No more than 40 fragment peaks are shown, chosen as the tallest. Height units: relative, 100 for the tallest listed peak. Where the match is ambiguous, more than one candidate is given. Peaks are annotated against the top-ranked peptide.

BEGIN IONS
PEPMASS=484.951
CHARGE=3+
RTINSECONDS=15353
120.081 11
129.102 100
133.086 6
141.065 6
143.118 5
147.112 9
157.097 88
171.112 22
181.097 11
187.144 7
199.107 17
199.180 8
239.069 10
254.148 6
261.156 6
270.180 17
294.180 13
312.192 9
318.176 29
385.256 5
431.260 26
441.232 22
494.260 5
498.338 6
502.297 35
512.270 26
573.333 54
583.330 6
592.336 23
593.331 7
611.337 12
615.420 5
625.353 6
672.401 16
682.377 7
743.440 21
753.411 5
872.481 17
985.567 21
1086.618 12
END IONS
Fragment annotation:
| m/z | ion |
|---|---|
| 129.102 | a1 |
| 143.118 | int AV-CO |
| 147.112 | y1 |
| 157.097 | b1 |
| 171.112 | int AV |
| 181.097 | int PT-H2O |
| 199.107 | int PT |
| 261.156 | y2 |
| 270.180 | b2 |
| 294.180 | int LPT-H2O |
| 312.192 | int LPT |
| 318.176 | y3 |
| 431.260 | y4 |
| 441.232 | int PTLE |
| 502.297 | y5 |
| 512.270 | int PTLEA |
| 573.333 | y6 |
| 583.330 | y12-H2O²⁺ |
| 592.336 | y12²⁺ |
| 611.337 | int PTLEAV |
| 672.401 | y7 |
| 743.440 | y8 |
| 872.481 | y9 |
| 985.567 | y10 |
| 1086.618 | y11 |
Interpretation: [Carbamyl]-ILPTLEAVAALGNK (99%)
Elemental formula: C65H113N17O20; Theoretical neutral mass: 1451.8348 Da; Matched intensity: 86%; Cleavages seen: 13 of 13; Protein match: Interleukin enhancer-binding factor 2 (ILF2, Q12905); Observed mass: 1451.831 Da; Residues the ladder does not order: none

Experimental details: The biological material was derived from Homo sapiens. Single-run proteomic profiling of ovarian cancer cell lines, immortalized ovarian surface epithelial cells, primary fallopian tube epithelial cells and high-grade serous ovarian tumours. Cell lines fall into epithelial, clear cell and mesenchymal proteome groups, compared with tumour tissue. Protein digestion was performed with trypsin. Fragmentation = HCD.